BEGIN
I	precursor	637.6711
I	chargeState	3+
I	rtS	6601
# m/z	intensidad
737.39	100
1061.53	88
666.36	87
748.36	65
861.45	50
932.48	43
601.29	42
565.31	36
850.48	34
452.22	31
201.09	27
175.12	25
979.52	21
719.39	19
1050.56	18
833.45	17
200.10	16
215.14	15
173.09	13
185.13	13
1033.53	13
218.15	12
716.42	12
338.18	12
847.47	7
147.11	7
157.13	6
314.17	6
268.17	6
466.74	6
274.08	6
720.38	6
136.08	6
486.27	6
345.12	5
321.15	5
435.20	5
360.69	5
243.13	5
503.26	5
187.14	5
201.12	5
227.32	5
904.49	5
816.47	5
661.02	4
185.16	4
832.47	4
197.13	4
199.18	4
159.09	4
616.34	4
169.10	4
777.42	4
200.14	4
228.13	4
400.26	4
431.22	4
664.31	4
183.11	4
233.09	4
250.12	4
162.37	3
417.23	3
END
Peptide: TRLDDFLAELATLNYR (0.99)
PTMs: none | Chemical formula: C85H135N23O27 | Calculated mass: 1909.9898 Da | Error: +0.9 ppm | Explained intensity: 85% | Bonds covered: 12 of 15 | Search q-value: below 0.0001 | Precursor neutral mass: 1909.991 Da
Peak annotations: Imm-Y 136.08; internal LA-CO 157.13; internal AT 173.09; y1 175.12; internal LA 185.13; internal TL-CO 187.14; internal TL-H2O 197.13; internal LN-CO 200.14; internal AE 201.09; internal TL 215.14; internal LN 228.13; internal EL 243.13; internal LAE 314.17; y2-NH3 321.15; y2 338.18; y6-NH3 2+ 360.69; y7-NH3 2+ 417.23; b7 2+ 431.22; y3-NH3 435.20; y3 452.22; b8 2+ 466.74; b4 486.27; y4 565.31; b5 601.29; y5 666.36; y6-H2O 719.39; y6 737.39; b6 748.36; y7-H2O 832.47; y7-NH3 833.45; y7 850.48; b7 861.45; a8 904.49; b8 932.48; y8 979.52; y9-NH3 1033.53; y9 1050.56; b9 1061.53

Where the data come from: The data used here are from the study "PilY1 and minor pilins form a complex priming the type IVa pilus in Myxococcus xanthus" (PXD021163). Species: Myxococcus xanthus DK 1622. The sample: strain: DK1622 derivative. The digesting enzyme was trypsin. Acquired on Q Exactive.